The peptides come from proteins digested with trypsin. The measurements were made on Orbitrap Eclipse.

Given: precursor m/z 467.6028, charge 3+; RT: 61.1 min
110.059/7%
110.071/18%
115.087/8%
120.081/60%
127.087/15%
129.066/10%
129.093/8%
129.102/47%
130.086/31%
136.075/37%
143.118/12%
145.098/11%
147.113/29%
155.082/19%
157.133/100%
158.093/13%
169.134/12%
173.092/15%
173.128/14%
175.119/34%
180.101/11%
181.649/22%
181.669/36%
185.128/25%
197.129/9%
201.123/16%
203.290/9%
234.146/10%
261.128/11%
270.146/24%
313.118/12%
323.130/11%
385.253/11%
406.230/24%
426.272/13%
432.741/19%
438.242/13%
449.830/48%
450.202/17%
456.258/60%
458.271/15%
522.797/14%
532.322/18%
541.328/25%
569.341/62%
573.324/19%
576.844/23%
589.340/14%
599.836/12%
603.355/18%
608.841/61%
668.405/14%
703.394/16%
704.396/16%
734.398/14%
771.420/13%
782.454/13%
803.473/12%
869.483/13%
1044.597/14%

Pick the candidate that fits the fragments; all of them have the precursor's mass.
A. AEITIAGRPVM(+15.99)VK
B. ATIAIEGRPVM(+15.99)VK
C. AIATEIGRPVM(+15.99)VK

Option C, AIATEIGRPVM(+15.99)VK. Totals of matched b and y ions: 2 for A, 5 for B and 8 for C.

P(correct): 0.99
Assigned peaks: 129.102 (y1-H2O) | 130.086 (y1-NH3) | 147.113 (y1) | 157.133 (a2) | 185.128 (b2) | 458.271 (y8 2+) | 522.797 (y9 2+) | 573.324 (y10 2+) | 576.844 (y11-CH4SO 2+) | 589.340 (y5) | 599.836 (y11-H2O 2+) | 608.841 (y11 2+) | 1044.597 (y9)
Another precursor seems to contribute: VRAEIVNTLTASK (3+, m/z 467.94): 234.146 (y2) | 406.230 (y4) | 456.258 (b4) | 569.341 (b5) | 668.405 (b6) | 782.454 (b7)